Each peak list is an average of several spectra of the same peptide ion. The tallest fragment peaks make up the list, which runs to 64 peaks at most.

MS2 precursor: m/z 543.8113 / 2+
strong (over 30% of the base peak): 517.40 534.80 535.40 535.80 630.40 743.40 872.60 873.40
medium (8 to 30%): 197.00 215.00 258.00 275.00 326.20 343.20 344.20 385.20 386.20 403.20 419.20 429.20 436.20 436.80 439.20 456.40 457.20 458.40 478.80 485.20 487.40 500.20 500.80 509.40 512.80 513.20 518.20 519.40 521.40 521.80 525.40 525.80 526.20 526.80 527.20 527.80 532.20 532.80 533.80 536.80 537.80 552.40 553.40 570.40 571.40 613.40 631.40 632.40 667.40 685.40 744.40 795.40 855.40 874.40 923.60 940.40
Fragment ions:
  215.00 b2
  275.00 y2
  326.20 b3-H2O
  344.20 b3
  385.20 y3-H2O
  403.20 y3
  436.80 y7^2+
  439.20 b4-H2O
  457.20 b4
  458.40 b4 13C
  487.40 y8^2+
  517.40 y4
  534.80 precursor-H2O^2+
  552.40 b5-H2O
  553.40 b5-H2O 13C
  570.40 b5
  571.40 b5 13C
  630.40 y5
  631.40 y5 13C
  667.40 b6-NH3
  743.40 y6
  744.40 y6 13C
  795.40 b7-NH3
  872.60 y7
  873.40 y7 13C
  923.60 b8-NH3
  940.40 b8
Ranking:
#1 ITELLNQQK - 99%
Modifications: none; Elemental formula: C47H83N13O16; Theoretical neutral mass: 1085.6081 Da; Cleavages seen: 8 of 8; Stretches of unproven order: none

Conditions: The sample is from Danio rerio. The technique used to fragment the peptides was CID. The fragment scans are low resolution (about ±0.5 m/z).